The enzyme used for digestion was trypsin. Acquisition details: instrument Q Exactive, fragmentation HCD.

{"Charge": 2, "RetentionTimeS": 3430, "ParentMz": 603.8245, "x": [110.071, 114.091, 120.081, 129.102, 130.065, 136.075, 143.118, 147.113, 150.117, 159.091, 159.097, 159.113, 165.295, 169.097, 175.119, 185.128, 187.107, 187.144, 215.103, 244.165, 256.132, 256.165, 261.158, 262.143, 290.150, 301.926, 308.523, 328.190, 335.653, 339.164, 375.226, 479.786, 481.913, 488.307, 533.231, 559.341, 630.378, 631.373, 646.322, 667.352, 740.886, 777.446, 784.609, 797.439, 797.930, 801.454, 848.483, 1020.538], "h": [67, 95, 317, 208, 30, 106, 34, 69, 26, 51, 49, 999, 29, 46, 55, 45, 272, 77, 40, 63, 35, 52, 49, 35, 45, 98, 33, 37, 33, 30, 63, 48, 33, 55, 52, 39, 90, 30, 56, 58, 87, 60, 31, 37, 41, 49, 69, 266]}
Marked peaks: [(147.113, "y1"), (262.143, "y2"), (375.226, "y3"), (488.307, "y4"), (559.341, "y5"), (630.378, "y6"), (777.446, "y7"), (848.483, "y8"), (1020.538, "y10"), (187.107, "b2"), (129.102, "y1-18"), (169.097, "b2-18"), (159.113, "a2"), (185.128, "AL internal"), (256.165, "AAL internal"), (290.150, "AFA internal"), (120.081, "imm F")]
Putative peptide: SVGDAFAALLDK, probability 99%
Modified residues: none; Molecular formula: C54H87N13O18; Calculated mass: 1205.6292 Da; Explained intensity: 64%; Bonds covered: 9 of 11; Neutral mass: 1205.634 Da